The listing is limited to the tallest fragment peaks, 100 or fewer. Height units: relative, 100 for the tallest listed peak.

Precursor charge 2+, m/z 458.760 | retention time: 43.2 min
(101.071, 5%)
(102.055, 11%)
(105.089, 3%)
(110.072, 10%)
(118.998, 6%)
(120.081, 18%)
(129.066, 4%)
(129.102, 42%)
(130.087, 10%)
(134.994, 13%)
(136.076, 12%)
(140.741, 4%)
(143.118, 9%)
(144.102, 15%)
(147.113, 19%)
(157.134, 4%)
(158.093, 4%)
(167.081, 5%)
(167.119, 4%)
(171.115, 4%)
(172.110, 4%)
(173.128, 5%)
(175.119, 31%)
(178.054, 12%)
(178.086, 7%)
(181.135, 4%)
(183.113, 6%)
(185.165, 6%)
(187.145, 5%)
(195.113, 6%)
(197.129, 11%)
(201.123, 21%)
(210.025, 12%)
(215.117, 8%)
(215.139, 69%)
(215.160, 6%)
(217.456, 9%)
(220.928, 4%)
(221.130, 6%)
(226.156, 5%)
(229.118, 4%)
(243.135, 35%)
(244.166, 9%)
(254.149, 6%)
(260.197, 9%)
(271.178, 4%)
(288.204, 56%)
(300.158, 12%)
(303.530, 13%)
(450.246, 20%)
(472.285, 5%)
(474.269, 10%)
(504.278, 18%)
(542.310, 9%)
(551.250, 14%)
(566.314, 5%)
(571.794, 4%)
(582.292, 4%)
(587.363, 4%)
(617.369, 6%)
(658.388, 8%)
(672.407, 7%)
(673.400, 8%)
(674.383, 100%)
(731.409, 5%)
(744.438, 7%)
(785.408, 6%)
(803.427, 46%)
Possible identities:
1. IEGITDLR: 0.99
Mods: none
Intensity explained: 52%
Bonds covered: 6 of 7
Source protein: DNA gyrase subunit A (gyrA, A0ABT6TTE2)
Location: 285-292
Measured neutral mass: 915.505 Da
Order taken from the database: T5-D6
Matched peaks: 102.055 [E immonium]; 143.118 [internal GI-CO]; 158.093 [y(1)-NH3+]; 171.115 [internal GI]; 175.119 [y(1)+]; 201.123 [internal DL-CO]; 215.139 [a(2)+]; 229.118 [internal DL]; 243.135 [b(2)+]; 271.178 [y(2)-NH3+]; 288.204 [y(2)+]; 300.158 [b(3)+]; 450.246 [precursor-NH3++]; 504.278 [y(4)+]; 617.369 [y(5)+]; 674.383 [y(6)+]; 803.427 [y(7)+]

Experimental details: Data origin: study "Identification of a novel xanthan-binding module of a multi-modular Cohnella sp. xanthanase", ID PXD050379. The origin of the sample is Cohnella sp. Digestion enzyme: trypsin. For these measurements the instrument was Q Exactive HF and fragmentation was done by HCD.